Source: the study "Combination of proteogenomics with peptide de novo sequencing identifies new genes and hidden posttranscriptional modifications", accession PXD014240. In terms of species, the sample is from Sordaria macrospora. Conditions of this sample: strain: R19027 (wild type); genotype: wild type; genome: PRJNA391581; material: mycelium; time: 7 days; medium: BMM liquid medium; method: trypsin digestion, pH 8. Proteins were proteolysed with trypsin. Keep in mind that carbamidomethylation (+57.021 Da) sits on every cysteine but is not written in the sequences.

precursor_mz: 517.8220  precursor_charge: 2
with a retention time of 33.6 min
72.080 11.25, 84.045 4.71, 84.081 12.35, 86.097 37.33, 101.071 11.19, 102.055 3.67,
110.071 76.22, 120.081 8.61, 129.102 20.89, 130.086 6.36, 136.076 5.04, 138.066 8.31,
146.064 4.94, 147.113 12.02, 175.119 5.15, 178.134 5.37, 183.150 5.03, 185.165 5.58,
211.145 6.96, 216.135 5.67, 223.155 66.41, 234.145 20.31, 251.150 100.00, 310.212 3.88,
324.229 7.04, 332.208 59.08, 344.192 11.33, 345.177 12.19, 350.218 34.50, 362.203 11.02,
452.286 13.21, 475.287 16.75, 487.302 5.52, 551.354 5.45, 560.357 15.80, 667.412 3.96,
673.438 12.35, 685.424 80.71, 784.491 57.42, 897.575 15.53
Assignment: HLVPLLQSK
How sure: 99%
Modified residues: none
Chemical formula: C48H83N13O12
Intensity explained: 93%
Bonds covered: 7 of 8
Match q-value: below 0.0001
Source protein: AB hydrolase-1 domain-containing protein (SMACR_03595, A0A8S8ZZ64)
Location: 56-64
Precursor neutral mass: 1033.629 Da
Stretches of unproven order: P4-L5
Interpreted peaks:
| m/z | ion |
|---|---|
| 251.150 | b2 |
| 685.424 | y6 |
| 110.071 | Imm-H |
| 223.155 | a2 |
| 332.208 | b3-H2O |
| 784.491 | y7 |
| 86.097 | Imm-L/I |
| 350.218 | b3 |
| 129.102 | y1-H2O |
| 234.145 | y2 |
| 475.287 | y4 |
| 560.357 | b5 |
| 897.575 | y8 |
| 452.286 | PLLQ internal |
| 84.081 | Imm-K-NH3 |
| 673.438 | b6 |
| 345.177 | y3-NH3 |
| 147.113 | y1 |
| 344.192 | y3-H2O |
| 72.080 | Imm-V |
| 101.071 | Imm-Q |
| 362.203 | y3 |
| 324.229 | PLL internal |
| 211.145 | PL internal |
| 130.086 | y1-NH3 |
| 216.135 | y2-H2O |
| 183.150 | PL-CO internal |
| 84.045 | Imm-Q-NH3 |
| 667.412 | y6-H2O |
| 310.212 | LVP internal |